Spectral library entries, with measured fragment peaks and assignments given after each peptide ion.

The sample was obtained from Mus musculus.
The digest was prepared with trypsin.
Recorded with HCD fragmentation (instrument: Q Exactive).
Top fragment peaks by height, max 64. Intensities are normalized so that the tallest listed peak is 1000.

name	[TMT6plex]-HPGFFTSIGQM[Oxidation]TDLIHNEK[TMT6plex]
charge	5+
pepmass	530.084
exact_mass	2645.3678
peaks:
* 101.07   97 Q immonium
* 102.06   61 E immonium
* 110.07   895 H immonium
* 120.08   1000 F immonium
* 136.08   155
* 155.08   115 PG internal
* 171.08   87
* 173.13   141 SI-CO internal
* 173.15   105
* 175.12   163
* 176.16   61
* 186.09   82 GQ internal
* 199.07   90
* 201.12   81 SI internal
* 213.09   107
* 230.17   658 intact tag
* 235.12   62
* 248.18   139
* 251.15   61 IH internal
* 252.10   59
* 255.14   101
* 261.15   267 b3++
* 267.15   56
* 270.11   93
* 274.15   59
* 302.15   66 PGF internal
* 312.15   70
* 320.69   226
* 334.69   226 b4++
* 339.23   180 a1
* 367.23   812 b1
* 370.20   62 y4-NH3++
* 376.27   508 y1
* 378.71   420 y4++
* 394.23   162
* 404.23   80
* 408.22   145 b5++
* 435.26   60 y5++
* 449.74   208 b6-H2O++
* 460.28   85
* 484.25   186
* 489.32   59
* 489.36   215
* 491.80   59 y6++
* 493.26   121 b7-H2O++
* 505.32   211 y2
* 508.65   60
* 514.30   61
* 517.32   199
* 521.30   161 b3
* 543.37   99
* 549.31   122 y7++
* 560.40   135
* 590.83   97 y8-H2O++
* 619.36   459 y3
* 630.41   103
* 640.38   62 a4
* 641.35   56
* 668.37   165 b4
* 733.89   95
* 756.42   313 y4
* 757.43   174
* 869.50   58 y5
* 879.47   76
Conf.: strong, 90%

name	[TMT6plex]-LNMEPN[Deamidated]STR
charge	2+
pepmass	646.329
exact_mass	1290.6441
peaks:
* 102.06   86 E immonium
* 110.07   145
* 112.09   104 R-NH3 immonium
* 114.89   73
* 115.09   151
* 116.07   95
* 136.08   111
* 136.68   73
* 136.70   71
* 158.09   160 y1-NH3
* 165.43   83
* 175.12   688 y1
* 176.16   74
* 188.16   69
* 203.66   69
* 204.18   69
* 204.26   68
* 215.14   69
* 230.17   1000 intact tag
* 248.18   258
* 258.42   79
* 258.46   94
* 258.52   69
* 262.15   163
* 315.26   155 a1
* 336.74   70
* 337.63   89
* 343.25   224 b1
* 363.20   872 y3
* 376.28   198
* 447.31   99
* 457.30   189 b2
* 458.16   75
* 459.44   73
* 459.58   76
* 459.64   69
* 459.69   69
* 478.23   110 y4
* 560.34   108 a3
* 575.28   207 y5
* 588.34   127 b3
* 614.35   408
* 628.30   68
* 659.62   82
* 660.03   94
* 661.18   77
* 661.60   95
* 661.70   80
* 677.35   102
* 689.38   118 a4
* 717.38   272 b4
* 729.40   98
* 929.46   145 b6
* 1030.83   85
* 1030.91   73
* 1031.04   69
* 1031.64   70
* 1031.72   74
* 1033.35   112
* 1033.48   72
* 1034.18   104
* 1034.32   77
* 1134.52   97
* 1137.52   71
Conf.: very strong, 99%

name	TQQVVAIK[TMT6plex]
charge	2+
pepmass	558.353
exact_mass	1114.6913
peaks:
* 101.07   367 Q immonium
* 110.07   95
* 119.08   532
* 136.08   39
* 155.08   40
* 158.09   54
* 169.13   32
* 173.15   36
* 175.12   177
* 182.13   108
* 183.11   131
* 186.09   32
* 195.08   246
* 199.14   36 VV internal
* 200.14   251 QV-CO internal
* 202.12   60 a2
* 210.12   68
* 212.10   96 b2-H2O
* 213.09   56 b2-NH3
* 228.13   176 QV internal
* 230.11   891 b2
* 230.17   548 intact tag
* 239.11   52
* 240.10   78
* 242.11   35
* 247.14   69
* 248.18   74
* 257.12   84 QQ internal
* 270.18   40 VVA internal
* 273.21   37
* 280.09   52
* 301.21   71
* 309.19   48
* 310.18   86
* 311.17   54
* 327.20   54 QVV internal
* 339.17   50
* 340.16   50 b3-H2O
* 341.15   107 b3-NH3
* 358.17   469 b3
* 376.28   1000 y1
* 402.25   50
* 412.22   32
* 414.29   62
* 428.26   188
* 457.24   90 b4
* 486.29   69
* 489.36   598 y2
* 560.40   869 y3
* 659.46   841 y4
* 687.39   76
* 688.39   106
* 704.45   47
* 714.40   46
* 758.53   279 y5
* 828.45   34
* 869.56   76 y6-NH3
* 886.59   135 y6
* 957.52   42
* 958.52   60
* 960.53   46
* 961.52   42
* 1031.10   32
* 1034.30   35
Conf.: very strong, 99%

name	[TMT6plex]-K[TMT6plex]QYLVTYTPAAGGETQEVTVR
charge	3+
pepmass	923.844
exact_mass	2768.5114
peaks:
* 136.08   148 Y immonium
* 138.05   71
* 141.10   169 PA-CO internal
* 146.07   49
* 169.10   213 PA internal
* 175.12   188 y1
* 199.11   40 TP internal
* 230.17   120 intact tag
* 237.12   79 TY-CO internal
* 240.13   83 PAA internal
* 265.12   63 TY internal
* 270.14   41 TPA internal
* 358.25   104 b2++
* 375.23   73 y3
* 425.78   221
* 439.28   40
* 439.78   495 b3++
* 474.30   99 y4
* 482.32   325
* 495.82   86
* 496.32   874 b4++
* 531.86   158
* 545.35   70
* 545.85   827 b5++
* 574.36   188
* 582.38   114
* 586.87   55
* 587.37   490 b6-H2O++
* 587.43   90 b1
* 595.88   85
* 596.38   1000 b6++
* 603.35   46 y5
* 654.91   41
* 657.83   65 y13++
* 663.91   199
* 668.90   225 b7-H2O++
* 677.91   291 b7++
* 706.42   138
* 714.43   101
* 715.48   68 b2
* 719.43   166 b8-H2O++
* 728.43   275 b8++
* 731.40   58 y6
* 832.45   157 y7
* 850.55   39 a3
* 878.55   106 b3
* 963.64   45 a4
* 991.63   174 b4
* 1018.51   95 y9
* 1075.54   344 y10
* 1090.70   163 b5
* 1146.57   298 y11
* 1173.74   50 b6-H2O
* 1191.75   105 b6
* 1217.61   206 y12
* 1270.64   49
* 1296.65   41 y13-H2O
* 1314.66   917 y13
* 1354.81   52 b7
* 1371.68   58
* 1415.71   115 y14
* 1455.86   57 b8
* 1578.77   84 y15
* 1679.82   91 y16
Conf.: very strong, 99%

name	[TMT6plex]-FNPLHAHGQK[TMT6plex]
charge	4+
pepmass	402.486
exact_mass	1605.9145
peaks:
* 101.07   25 Q immonium
* 110.07   797 H immonium
* 120.08   53 F immonium
* 125.07   21
* 136.09   41
* 138.07   22
* 164.08   20
* 166.06   46
* 169.06   18
* 173.15   25
* 175.13   33
* 181.11   183 HA-CO internal
* 183.15   50
* 186.15   21
* 192.08   38
* 195.09   58 HG internal
* 209.10   393 HA internal
* 229.17   29
* 230.17   358 intact tag
* 244.16   26 y2-NH3++
* 248.18   25
* 251.15   58 LH internal
* 264.15   34
* 266.12   21 AHG internal
* 272.16   67
* 279.14   30
* 294.12   29
* 322.19   37 LHA internal
* 328.15   149
* 332.19   20
* 336.69   20
* 341.20   28 y4-NH3++
* 342.70   48
* 346.16   19 HAH internal
* 349.24   100 a1
* 349.71   275 y4++
* 350.18   24
* 367.71   72
* 376.28   261 y1
* 377.24   312 b1
* 385.23   59 y5++
* 394.27   23
* 419.74   24 b5++
* 436.24   31
* 444.75   25
* 446.26   67 b6-H2O++
* 453.76   112 y6++
* 458.17   18
* 463.29   126 a2
* 487.31   63 y2-NH3
* 490.28   38
* 491.28   1000 b2
* 504.33   87 y2
* 510.30   22 y7++
* 544.33   57 y3-NH3
* 560.35   20
* 561.36   361 y3
* 588.33   23 b3
* 673.42   23 a4
* 698.41   173 y4
* 701.42   65 b4
* 769.45   70 y5
* 1031.71   24
* 1034.17   19
Conf.: very strong, 99%

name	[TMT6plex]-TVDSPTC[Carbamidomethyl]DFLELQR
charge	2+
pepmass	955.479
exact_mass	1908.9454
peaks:
* 110.07   95
* 112.09   64 R-NH3 immonium
* 120.08   242 F immonium
* 136.08   57
* 138.05   284
* 158.09   76 y1-NH3
* 165.39   56
* 168.07   66
* 173.15   120
* 175.12   547 y1
* 176.16   104
* 186.08   59
* 188.16   71
* 204.09   85
* 204.21   62
* 230.17   789 intact tag
* 242.15   56 LQ internal
* 243.13   70 LE internal
* 248.18   249
* 257.70   57
* 257.80   59
* 258.50   57
* 269.12   57
* 276.06   65 C[Carbamidomethyl]D internal
* 286.15   120 y2-NH3
* 287.19   94
* 303.18   63 y2
* 303.22   207 a1
* 331.22   428 b1
* 336.66   75
* 337.56   63
* 376.27   67
* 402.29   99 a2
* 416.26   238 y3
* 430.29   190 b2
* 458.13   64
* 459.56   66
* 473.33   96
* 474.16   126 PTC[Carbamidomethyl]D internal
* 545.31   1000 b3
* 632.34   263 b4
* 659.93   74
* 661.54   68
* 661.98   65
* 805.46   581 y6
* 830.45   108 b6
* 920.48   61 y7
* 1030.83   68
* 1033.99   65
* 1105.50   323 b8
* 1252.57   99 b9
* 1278.61   201 y10
* 1347.63   60 b10-H2O
* 1365.65   682 b10
* 1480.67   131 y12
* 1494.68   84
* 1579.74   98 y13
* 1680.78   63
* 1751.82   74
* 1752.82   141
* 1755.83   114
* 1831.67   72
* 1833.58   74
* 1839.14   66
Conf.: very strong, 99%